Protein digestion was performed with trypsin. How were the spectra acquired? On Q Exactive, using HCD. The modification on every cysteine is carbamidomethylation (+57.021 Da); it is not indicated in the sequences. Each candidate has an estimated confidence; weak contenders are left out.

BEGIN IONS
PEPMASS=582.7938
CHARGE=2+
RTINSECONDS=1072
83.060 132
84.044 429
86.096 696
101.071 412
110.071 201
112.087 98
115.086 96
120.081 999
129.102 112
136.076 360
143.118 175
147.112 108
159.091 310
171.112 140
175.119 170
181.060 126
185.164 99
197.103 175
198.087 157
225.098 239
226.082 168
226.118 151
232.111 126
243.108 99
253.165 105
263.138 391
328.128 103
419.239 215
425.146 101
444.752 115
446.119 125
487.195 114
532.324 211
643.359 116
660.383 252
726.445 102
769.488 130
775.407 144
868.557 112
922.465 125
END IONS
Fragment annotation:
- 263.138: y_2
- 419.239: y_3
- 532.324: y_4
- 660.383: y_5
- 775.407: y_6
- 243.108: b_2
- 643.359: y_5-NH3
- 225.098: b_2-H2O
- 226.082: b_2-NH3
- 487.195: b_4-H2O
- 101.071: a_1
- 84.044: imm Q-NH3
- 86.096: imm L/I
- 112.087: imm R-NH3
- 120.081: imm F
Call: QNFDQIRPF
Match confidence: high, 99%
PTMs: none
Monoisotopic mass: 1163.5724 Da
Backbone bonds with an ion: 6 of 8
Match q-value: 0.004
Precursor neutral mass: 1163.573 Da